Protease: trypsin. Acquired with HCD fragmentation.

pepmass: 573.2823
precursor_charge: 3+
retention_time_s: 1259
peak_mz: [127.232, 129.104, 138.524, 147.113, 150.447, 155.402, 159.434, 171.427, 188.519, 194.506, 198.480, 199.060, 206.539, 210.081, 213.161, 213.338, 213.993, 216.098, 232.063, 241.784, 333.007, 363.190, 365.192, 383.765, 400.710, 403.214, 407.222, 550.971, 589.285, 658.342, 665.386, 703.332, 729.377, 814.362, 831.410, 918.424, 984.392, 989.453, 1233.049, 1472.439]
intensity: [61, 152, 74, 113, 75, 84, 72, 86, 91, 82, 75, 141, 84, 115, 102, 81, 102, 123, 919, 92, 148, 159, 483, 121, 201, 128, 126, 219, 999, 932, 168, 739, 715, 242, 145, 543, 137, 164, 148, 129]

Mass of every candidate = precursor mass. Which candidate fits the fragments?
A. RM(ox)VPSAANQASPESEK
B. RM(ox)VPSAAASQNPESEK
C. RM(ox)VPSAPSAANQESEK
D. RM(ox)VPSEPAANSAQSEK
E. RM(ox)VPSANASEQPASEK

The answer is RM(ox)VPSAAASQNPESEK, option B.

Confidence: confident, 99%
Assigned peaks:
y1	147.113
y3	363.190
y5	589.285
y6	703.332
y8	918.424
y9	989.453
b3	403.214
b6	658.342
b7	729.377
b7^2+	365.192
b8^2+	400.710
y1-H2O	129.104
y7-NH3	814.362
internal SQ	216.098